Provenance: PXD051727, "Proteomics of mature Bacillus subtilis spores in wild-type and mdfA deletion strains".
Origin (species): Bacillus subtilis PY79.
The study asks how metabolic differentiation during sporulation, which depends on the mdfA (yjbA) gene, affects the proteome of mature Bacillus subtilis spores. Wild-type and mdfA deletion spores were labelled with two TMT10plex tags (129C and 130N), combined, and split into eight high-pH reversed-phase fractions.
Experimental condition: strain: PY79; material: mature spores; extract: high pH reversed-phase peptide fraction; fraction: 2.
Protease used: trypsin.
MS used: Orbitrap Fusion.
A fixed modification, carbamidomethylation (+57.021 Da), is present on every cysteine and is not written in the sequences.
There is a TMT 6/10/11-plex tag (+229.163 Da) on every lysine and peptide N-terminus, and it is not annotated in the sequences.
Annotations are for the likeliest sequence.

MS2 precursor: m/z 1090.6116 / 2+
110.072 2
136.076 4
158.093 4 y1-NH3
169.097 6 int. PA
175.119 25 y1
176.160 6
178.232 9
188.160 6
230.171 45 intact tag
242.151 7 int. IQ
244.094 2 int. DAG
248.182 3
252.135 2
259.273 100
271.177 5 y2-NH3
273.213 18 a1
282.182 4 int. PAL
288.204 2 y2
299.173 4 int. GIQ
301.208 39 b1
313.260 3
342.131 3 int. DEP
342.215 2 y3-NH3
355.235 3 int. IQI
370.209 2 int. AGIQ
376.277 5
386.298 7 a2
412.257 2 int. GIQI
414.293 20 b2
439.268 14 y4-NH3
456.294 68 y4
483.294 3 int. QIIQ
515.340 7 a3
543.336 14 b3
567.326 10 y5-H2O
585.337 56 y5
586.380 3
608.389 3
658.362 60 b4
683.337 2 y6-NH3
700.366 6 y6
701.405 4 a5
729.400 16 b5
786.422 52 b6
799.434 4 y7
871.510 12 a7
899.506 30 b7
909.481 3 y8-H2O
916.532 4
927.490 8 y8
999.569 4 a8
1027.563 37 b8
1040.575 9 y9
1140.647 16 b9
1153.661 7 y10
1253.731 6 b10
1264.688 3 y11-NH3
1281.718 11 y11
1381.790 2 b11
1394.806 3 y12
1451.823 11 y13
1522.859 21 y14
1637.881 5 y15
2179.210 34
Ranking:
1. ALEDAGIQIIQVDEPALR, probability 0.99
Theoretical neutral mass: 2179.2051 Da | Precursor error: +1.6 ppm | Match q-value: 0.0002 | Measured neutral mass: 2179.209 Da